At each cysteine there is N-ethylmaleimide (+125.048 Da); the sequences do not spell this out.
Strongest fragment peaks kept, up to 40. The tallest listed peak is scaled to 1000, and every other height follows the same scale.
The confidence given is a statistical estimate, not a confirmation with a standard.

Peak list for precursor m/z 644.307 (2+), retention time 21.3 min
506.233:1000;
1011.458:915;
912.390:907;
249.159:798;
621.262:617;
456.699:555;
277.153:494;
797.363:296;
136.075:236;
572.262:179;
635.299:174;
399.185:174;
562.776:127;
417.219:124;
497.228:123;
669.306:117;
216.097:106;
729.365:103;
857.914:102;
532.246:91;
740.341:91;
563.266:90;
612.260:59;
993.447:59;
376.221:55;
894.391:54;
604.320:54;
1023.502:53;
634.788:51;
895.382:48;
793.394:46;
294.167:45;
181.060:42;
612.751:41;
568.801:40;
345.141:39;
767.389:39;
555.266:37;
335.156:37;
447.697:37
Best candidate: YIVN[Deamidated]GAHDQNR, 0.99
Modified residues: deamidation on N4
Calculated mass: 1286.6004 Da
Intensity explained: 78%
Backbone bonds with an ion: 8 of 10
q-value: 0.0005
Observed mass: 1286.599 Da
Residues whose order the peaks leave open: Q9-R11
Fragment annotation: 136.075: immonium Y, 249.159: a2, 277.153: b2, 335.156: y5²⁺, 376.221: b3, 399.185: y7²⁺, 417.219: y3, 447.697: y8-H2O²⁺, 456.699: y8²⁺, 497.228: y9-H2O²⁺, 506.233: y9²⁺, 532.246: y4, 562.776: y10²⁺, 635.299: p-H2O²⁺, 669.306: y5, 740.341: y6, 797.363: y7, 912.390: y8, 993.447: y9-H2O, 1011.458: y9

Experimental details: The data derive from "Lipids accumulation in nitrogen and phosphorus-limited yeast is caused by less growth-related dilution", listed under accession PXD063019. Organisms in this study: Yarrowia lipolytica and Rhodotorula toruloides. Recorded for this sample: strain: IFO0880; material: cells; method: label-free data-dependent acquisition, Orbitrap Fusion Lumos. The enzyme used for digestion was trypsin. The fragmentation method was HCD.